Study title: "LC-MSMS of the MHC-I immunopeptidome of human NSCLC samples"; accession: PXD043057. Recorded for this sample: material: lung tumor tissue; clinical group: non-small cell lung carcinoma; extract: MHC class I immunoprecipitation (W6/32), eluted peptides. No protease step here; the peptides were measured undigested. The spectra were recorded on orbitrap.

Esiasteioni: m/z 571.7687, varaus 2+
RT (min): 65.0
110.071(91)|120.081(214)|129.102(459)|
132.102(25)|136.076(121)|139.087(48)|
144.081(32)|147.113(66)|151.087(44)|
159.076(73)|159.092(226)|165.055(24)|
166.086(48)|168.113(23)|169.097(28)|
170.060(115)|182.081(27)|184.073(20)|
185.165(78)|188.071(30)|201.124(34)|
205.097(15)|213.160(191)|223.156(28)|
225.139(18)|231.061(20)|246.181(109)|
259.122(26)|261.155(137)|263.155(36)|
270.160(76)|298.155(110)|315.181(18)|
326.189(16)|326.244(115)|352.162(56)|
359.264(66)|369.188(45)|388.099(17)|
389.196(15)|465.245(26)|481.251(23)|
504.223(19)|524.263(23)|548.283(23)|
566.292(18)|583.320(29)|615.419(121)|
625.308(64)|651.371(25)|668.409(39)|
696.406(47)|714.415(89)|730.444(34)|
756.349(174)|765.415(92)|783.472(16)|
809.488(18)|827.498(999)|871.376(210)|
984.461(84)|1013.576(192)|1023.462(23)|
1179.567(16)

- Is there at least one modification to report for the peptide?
  No, nothing to report.

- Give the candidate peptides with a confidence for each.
    SALDMTRYW (confidence 0.99)

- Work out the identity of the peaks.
  136.076 is imm Y | 159.076 is b2 | 159.092 is imm W | 205.097 is y1 | 524.263 is y3 | 625.308 is y4 | 756.349 is y5 | 871.376 is y6 | 984.461 is y7

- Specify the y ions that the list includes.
  y1, y3, y4, y5, y6 and y7.

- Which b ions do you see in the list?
  b2.